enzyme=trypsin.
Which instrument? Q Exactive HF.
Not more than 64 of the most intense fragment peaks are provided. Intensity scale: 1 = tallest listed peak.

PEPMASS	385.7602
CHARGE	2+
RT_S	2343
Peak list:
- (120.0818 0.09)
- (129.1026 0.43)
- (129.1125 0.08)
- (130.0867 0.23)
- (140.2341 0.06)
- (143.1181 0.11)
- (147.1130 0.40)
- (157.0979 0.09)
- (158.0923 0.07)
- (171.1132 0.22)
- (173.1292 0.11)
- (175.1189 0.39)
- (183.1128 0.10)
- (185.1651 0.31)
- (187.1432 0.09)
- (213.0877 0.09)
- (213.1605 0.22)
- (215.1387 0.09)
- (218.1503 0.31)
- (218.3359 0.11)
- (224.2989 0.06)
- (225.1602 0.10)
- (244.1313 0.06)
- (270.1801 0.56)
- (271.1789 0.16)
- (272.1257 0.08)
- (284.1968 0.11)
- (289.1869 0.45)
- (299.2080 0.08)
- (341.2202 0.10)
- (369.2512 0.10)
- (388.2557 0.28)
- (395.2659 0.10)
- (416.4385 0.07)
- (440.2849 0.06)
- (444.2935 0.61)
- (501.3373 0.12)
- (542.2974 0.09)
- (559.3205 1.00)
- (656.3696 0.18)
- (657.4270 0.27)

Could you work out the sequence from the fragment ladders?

Precursor m/z 385.7602 at 2+ works out to 769.506 Da neutral mass.

Stepping through the y ions from the C-terminus, beginning from water plus a proton (19.018):
y1 147.1130: +128.0952 = K
y2 218.1503: +71.0373 = A
y3 289.1869: +71.0366 = A
y4 388.2557: +99.0688 = V
y5 501.3373: +113.0816 = L/I
y(n) 657.4270: +156.0897 = possibly R, or G + V
Going from the last y ion to the whole peptide (MH+): 113.09 = L/I

Start at 1.007 (a proton) and follow the b series from the N-terminus:
b2 171.1132: +170.1059 = possibly A + V, or G + L/I
b3 270.1801: +99.0669 = V

Across the two ladders, b 171.1132 to the complement of y 657.4270: 57.02 = G

Answer: the peptide is IGVLVAAK, with calculated mass 769.506 Da. The mass differences alone cannot distinguish L from I.

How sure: confident
Peaks accounted for: 129.1026 = y1-H2O, 130.0867 = y1-NH3, 143.1181 = a2, 147.1130 = y1, 171.1132 = b2, 218.1503 = y2, 270.1801 = b3, 271.1789 = y3-H2O, 284.1968 = int(LVA), 289.1869 = y3, 369.2512 = int(GVLV), 388.2557 = y4, 501.3373 = y5, 657.4270 = y7